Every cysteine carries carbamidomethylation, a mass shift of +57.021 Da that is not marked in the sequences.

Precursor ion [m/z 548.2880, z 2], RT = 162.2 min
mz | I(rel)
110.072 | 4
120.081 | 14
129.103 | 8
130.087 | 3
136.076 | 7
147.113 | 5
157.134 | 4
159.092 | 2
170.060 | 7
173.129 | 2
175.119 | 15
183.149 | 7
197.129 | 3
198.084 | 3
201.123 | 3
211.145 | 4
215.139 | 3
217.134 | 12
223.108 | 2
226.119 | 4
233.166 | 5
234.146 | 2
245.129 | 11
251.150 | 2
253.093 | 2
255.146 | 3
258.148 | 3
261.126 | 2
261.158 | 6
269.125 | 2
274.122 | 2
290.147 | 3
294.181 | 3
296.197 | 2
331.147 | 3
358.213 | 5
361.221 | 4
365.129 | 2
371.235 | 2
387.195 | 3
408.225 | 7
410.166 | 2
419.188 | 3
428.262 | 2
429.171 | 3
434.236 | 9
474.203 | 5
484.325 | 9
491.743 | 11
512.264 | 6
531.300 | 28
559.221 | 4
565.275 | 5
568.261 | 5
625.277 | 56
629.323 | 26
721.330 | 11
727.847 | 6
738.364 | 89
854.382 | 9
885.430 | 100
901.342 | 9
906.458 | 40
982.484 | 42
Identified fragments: 147.11 -> y1, 261.16 -> y2, 408.23 -> y3, 568.26 -> y4, 625.28 -> y5, 738.36 -> y6, 885.43 -> y7, 982.48 -> y8, 491.74 -> y8^2+, 211.15 -> b2, 358.21 -> b3, 129.10 -> y1-H2O, 130.09 -> y1-NH3, 721.33 -> y6-NH3, 183.15 -> a2, 217.13 -> int PF-CO, 245.13 -> int PF, 365.13 -> int GCF, 120.08 -> immonium F
Peptide: LPFLGCFNK [99%]
PTMs: only the fixed ones
Chemical formula: C52H78N12O12S
Stretches of unproven order: none

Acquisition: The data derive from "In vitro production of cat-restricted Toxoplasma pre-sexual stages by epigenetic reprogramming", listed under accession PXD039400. Species listed for the study: Homo sapiens and Toxoplasma gondii RH. Sample conditions: strain: RH AP2XII-1 mAID / AP2XI-2 mAID; material: infected human foreskin fibroblast cells; genotype: AP2XII-1 and AP2XI-2 conditional double knockdown (auxin-inducible degron); treatment: indole-3-acetic acid (AP2 depletion); time: 48 h; medium: DMEM with 10% fetal bovine serum. Digestion: trypsin. Instrument of acquisition: Q Exactive HF.